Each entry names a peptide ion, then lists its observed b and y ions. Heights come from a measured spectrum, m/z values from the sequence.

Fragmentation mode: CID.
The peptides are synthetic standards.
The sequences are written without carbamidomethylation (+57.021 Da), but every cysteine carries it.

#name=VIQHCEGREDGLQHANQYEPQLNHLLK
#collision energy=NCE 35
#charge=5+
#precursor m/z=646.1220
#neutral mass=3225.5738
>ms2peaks
	(213.160 : 1) b2
	(341.218 : 2) b3
	(369.237 : 2) y6^2
	(373.281 : 2) y3
	(412.690 : 1) b7^2
	(465.554 : 1) b12^3
	(478.277 : 3) b4
	(481.793 : 60) y8^2
	(510.340 : 4) y4
	(523.279 : 7) y13^3
	(546.314 : 1) y9^2
	(553.927 : 10) b14^3
	(555.261 : 5) b9^2
	(568.965 : 4) y14^3
	(577.606 : 13) b15^3
	(611.652 : 3) y15^3
	(612.775 : 8) b10^2
	(615.620 : 21) b16^3
	(624.383 : 12) y5
	(627.846 : 13) y10^2
	(638.308 : 3) b5
	(649.346 : 1) y16^3
	(658.306 : 44) b17^3
	(668.353 : 4) y17^3
	(697.828 : 7) b12^2
	(706.696 : 7) y18^3
	(712.661 : 21) b18^3
	(737.467 : 20) y6
	(748.896 : 13) y12^2
	(749.710 : 62) y19^3
	(755.675 : 100) b19^3
	(761.857 : 8) b13^2
	(767.350 : 8) b6
	(784.415 : 7) y13^2
	(788.026 : 5) b20^3
	(824.372 : 3) b7
	(830.386 : 7) b14^2
	(830.712 : 15) b21^3
	(852.944 : 3) y14^2
	(865.525 : 4) y7
	(868.407 : 1) b22^3
	(906.421 : 2) b23^3
	(922.926 : 4) b16^2
	(962.578 : 29) y8
	(986.956 : 4) b17^2
	(1027.497 : 2) b26^3
	(1068.487 : 3) b18^2
	(1091.621 : 2) y9
	(1133.009 : 9) b19^2
	(1245.564 : 1) b21^2
	(1254.684 : 1) y10

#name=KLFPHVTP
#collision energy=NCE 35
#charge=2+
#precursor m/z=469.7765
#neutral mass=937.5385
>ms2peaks
	(217.118 : 14) y2
	(227.126 : 2) y4^2
	(242.186 : 3) b2
	(243.657 : 1) b4^2
	(312.187 : 2) b5^2
	(316.187 : 1) y3
	(349.187 : 1) y6^2
	(361.721 : 6) b6^2
	(389.255 : 13) b3
	(405.729 : 2) y7^2
	(412.245 : 100) b7^2
	(453.246 : 9) y4
	(486.307 : 1) b4
	(550.298 : 13) y5
	(623.366 : 5) b5
	(697.367 : 7) y6
	(722.435 : 26) b6
	(810.451 : 7) y7
	(823.482 : 45) b7

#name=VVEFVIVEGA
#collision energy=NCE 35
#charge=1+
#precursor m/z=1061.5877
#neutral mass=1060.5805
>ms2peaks
	(475.255 : 5) b4
	(488.271 : 2) y5
	(574.324 : 16) b5
	(587.340 : 1) y6
	(687.408 : 55) b6
	(734.408 : 2) y7
	(786.476 : 57) b7
	(863.451 : 1) y8
	(915.519 : 100) b8
	(972.540 : 59) b9

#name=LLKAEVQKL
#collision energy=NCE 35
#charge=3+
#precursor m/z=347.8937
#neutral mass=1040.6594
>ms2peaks
	(132.102 : 2) y1
	(227.175 : 6) b2
	(244.166 : 2) y4^2
	(260.197 : 2) y2
	(278.179 : 2) b5^2
	(327.713 : 3) b6^2
	(388.255 : 5) y3
	(408.253 : 58) y7^2
	(455.790 : 13) b8^2
	(464.795 : 100) y8^2
	(487.324 : 3) y4
	(555.350 : 2) b5
	(687.404 : 3) y6

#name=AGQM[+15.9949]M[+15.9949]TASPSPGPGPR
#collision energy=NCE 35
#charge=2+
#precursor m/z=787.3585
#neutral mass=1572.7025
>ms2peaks
	(272.172 : 1) y2
	(404.160 : 3) b4
	(426.246 : 6) y4
	(483.267 : 3) y5
	(551.195 : 3) b5
	(580.320 : 60) y6
	(652.243 : 4) b6
	(659.300 : 17) y13^2
	(667.352 : 6) y7
	(723.280 : 23) b7
	(751.840 : 3) y15^2
	(764.405 : 100) y8
	(810.312 : 14) b8
	(851.437 : 67) y9
	(907.365 : 1) b9
	(922.474 : 21) y10
	(994.397 : 21) b10
	(1023.522 : 15) y11
	(1148.471 : 4) b12
	(1170.557 : 8) y12
	(1302.545 : 2) b14
	(1317.593 : 2) y13

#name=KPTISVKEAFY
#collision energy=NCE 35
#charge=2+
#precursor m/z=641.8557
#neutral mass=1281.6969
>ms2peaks
	(226.155 : 26) b2
	(329.150 : 26) y2
	(422.216 : 5) y7^2
	(440.287 : 21) b4
	(442.266 : 11) b8^2
	(477.785 : 11) b9^2
	(527.319 : 5) b5
	(551.319 : 100) b10^2
	(577.808 : 32) y10^2
	(626.387 : 47) b6
	(657.324 : 11) y5
	(754.482 : 16) b7
	(756.393 : 11) y6
	(843.425 : 37) y7
	(883.525 : 11) b8
	(954.562 : 32) b9
	(956.509 : 21) y8
	(1057.556 : 21) y9
	(1101.630 : 16) b10
	(1154.609 : 32) y10

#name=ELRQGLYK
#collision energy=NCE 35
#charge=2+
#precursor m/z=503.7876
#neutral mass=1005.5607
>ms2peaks
	(147.113 : 5) y1
	(292.661 : 5) b5^2
	(310.176 : 19) y2
	(399.235 : 5) b3
	(439.266 : 100) y7^2
	(480.282 : 5) y4
	(584.315 : 2) b5
	(608.340 : 5) y5
	(697.399 : 38) b6
	(764.441 : 5) y6
	(860.462 : 48) b7